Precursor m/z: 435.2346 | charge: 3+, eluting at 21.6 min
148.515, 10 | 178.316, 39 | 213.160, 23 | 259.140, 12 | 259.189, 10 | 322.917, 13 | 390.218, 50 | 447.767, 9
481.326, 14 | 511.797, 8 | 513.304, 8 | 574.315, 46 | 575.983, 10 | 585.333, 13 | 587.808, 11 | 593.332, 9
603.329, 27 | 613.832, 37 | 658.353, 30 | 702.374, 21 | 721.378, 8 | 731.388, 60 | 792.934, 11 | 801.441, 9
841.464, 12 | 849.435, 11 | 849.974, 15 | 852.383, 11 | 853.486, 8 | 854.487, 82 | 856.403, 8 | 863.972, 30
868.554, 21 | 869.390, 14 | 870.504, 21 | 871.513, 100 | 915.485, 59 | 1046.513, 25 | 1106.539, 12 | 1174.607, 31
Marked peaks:
259.189,z2
574.315,z5
702.374,z6
801.441,z7
915.485,z8
390.218,c3
603.329,c5
731.388,c6
1046.513,c9
1174.607,c10
587.808,c10 2+
Best match: MLQNVQMPSKK
Confidence: 0.99
Other possibilities: -
Elemental formula: C55H98N16O16S2; Mass error: +2.4 ppm; Intensity explained: 37%; Cleavages seen: 6 of 10; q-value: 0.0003; Residues whose order the peaks leave open: M1-Q3, M7-S9

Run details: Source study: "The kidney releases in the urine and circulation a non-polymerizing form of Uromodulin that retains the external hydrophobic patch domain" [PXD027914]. The sample originates from Homo sapiens. Recorded for this sample: method: Orbitrap Fusion Lumos, trypsin digest, EThcD. Digestion protease: trypsin. Fragmentation was carried out by EThcD.